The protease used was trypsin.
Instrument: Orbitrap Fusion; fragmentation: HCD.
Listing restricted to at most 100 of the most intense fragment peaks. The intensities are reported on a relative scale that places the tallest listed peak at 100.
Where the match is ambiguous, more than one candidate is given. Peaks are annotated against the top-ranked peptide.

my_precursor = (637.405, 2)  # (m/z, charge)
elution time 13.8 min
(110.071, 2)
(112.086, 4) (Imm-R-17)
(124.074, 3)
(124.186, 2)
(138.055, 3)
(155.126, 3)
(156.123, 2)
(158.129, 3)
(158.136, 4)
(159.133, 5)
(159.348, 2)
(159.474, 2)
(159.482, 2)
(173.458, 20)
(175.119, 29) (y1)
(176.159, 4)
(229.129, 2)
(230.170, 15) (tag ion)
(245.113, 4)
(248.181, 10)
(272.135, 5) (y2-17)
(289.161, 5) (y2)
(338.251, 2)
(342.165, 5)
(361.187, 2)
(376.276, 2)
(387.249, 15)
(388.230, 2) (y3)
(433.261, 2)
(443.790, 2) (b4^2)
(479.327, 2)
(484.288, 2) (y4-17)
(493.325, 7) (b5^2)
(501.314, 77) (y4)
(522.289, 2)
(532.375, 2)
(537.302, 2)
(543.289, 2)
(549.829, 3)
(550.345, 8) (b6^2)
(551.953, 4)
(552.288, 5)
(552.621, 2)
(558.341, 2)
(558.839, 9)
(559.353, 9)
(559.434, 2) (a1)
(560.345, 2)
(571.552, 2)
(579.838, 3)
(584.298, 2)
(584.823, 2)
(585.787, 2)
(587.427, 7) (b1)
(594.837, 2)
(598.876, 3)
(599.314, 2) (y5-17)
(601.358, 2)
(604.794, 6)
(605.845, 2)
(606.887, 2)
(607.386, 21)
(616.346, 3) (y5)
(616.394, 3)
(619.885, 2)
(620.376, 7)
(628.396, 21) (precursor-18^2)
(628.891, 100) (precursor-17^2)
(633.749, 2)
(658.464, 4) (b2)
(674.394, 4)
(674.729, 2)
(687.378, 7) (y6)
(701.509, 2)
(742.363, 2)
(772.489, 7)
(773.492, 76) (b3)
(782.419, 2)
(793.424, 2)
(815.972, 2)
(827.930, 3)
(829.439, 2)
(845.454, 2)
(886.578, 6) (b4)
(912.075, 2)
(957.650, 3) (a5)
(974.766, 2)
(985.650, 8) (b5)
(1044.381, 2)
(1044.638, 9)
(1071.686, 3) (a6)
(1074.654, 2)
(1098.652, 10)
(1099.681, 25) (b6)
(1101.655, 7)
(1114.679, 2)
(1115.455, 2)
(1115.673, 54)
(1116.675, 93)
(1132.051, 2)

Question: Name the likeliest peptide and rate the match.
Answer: [TMT6plex]-K[TMT6plex]ADLVNR (99%)

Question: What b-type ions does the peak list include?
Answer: b1, b2, b3, b4, b5 and b6.

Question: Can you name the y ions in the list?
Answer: y1, y2, y3, y4, y5 and y6.

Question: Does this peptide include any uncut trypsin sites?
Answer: 1, after K1.

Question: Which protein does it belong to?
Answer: Programmed cell death 6-interacting protein (PDCD6IP, Q8WUM4), residues 374 to 380.